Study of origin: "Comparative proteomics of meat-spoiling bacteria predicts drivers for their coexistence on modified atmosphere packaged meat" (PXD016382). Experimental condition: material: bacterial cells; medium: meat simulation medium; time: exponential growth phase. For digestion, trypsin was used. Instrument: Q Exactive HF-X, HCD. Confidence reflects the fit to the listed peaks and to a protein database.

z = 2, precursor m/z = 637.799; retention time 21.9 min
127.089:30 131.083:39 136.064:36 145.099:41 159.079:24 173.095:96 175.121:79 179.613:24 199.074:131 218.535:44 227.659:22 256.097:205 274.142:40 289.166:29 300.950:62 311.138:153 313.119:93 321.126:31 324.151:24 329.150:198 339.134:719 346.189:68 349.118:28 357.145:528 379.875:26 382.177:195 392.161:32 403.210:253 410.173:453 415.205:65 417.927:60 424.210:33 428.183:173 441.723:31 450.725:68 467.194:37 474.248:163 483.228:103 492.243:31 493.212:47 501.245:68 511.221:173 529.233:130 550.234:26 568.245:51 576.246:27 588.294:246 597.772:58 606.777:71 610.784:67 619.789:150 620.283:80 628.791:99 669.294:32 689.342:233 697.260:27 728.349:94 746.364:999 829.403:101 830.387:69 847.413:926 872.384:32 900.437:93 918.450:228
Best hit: TN(-nh3)GTATGTNAGGNR
Estimated confidence: moderate, 75%
Other candidates: other - very weak, 25%
Peak assignments:
mz,ion
131.083,int(GT-CO)
145.099,int(TA-CO)
159.079,int(GT)
173.095,int(TA)
175.121,y1
199.074,b2
256.097,b3
274.142,int(TAT)
289.166,y2
329.150,a4
339.134,b4-H2O
346.189,y3
357.145,b4
403.210,y4
410.173,b5-H2O
415.205,y9-H2O(2+)
424.210,y9(2+)
428.183,b5
450.725,y10-H2O(2+)
474.248,y5
501.245,y11-H2O(2+)
511.221,b6-H2O
529.233,b6
568.245,b7-H2O
588.294,y6
628.791,precursor-H2O(2+)
669.294,b8-H2O
689.342,y7
728.349,y8-H2O
746.364,y8
829.403,y9-H2O
830.387,y9-NH3
847.413,y9
872.384,b10
900.437,y10-H2O
918.450,y10